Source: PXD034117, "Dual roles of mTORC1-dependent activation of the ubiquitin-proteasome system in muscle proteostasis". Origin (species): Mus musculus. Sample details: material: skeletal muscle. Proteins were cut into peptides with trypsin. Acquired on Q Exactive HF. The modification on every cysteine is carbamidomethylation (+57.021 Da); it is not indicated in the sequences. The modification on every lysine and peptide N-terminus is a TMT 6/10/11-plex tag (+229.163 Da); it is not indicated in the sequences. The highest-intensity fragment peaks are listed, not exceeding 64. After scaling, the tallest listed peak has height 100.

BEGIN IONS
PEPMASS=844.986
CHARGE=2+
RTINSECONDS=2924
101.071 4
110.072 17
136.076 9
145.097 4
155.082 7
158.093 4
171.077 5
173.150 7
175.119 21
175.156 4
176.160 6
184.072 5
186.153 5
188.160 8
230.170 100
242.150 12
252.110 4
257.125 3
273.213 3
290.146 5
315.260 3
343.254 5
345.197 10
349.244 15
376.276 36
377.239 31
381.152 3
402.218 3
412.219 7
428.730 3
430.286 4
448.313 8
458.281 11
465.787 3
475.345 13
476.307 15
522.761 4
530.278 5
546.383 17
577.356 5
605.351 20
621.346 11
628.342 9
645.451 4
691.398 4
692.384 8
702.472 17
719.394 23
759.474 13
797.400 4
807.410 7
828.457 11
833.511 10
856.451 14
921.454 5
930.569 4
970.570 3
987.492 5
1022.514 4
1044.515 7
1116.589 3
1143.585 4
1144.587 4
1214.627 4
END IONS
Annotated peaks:
376.276 → y1 +K
475.345 → y2 +V
546.383 → y3 +A
645.451 → y4 +V
702.472 → y5 +G
833.511 → y6 +M
970.570 → y7 +H
377.239 → b1 +F
476.307 → b2 +V
605.351 → b3 +E
719.394 → b4 +N
856.451 → b5 +H
428.730 → b5++
987.492 → b6 +M
1044.515 → b7 +G
522.761 → b7++
1143.585 → b8 +V
1214.627 → b9 +A
349.244 → a1
448.313 → a2
577.356 → a3
691.398 → a4
828.457 → a5
252.110 → internal NH
381.152 → internal ENH
110.072 → imm(H)
230.170 → whole tag
1144.587 → b8 M+1
Top hit: FVENHMGVAVK - 99%
PTMs: only the fixed ones; Calculated monoisotopic mass: 1687.9485 Da; Species: Mus musculus; Precursor neutral mass: 1687.957 Da; Residues whose order the peaks leave open: none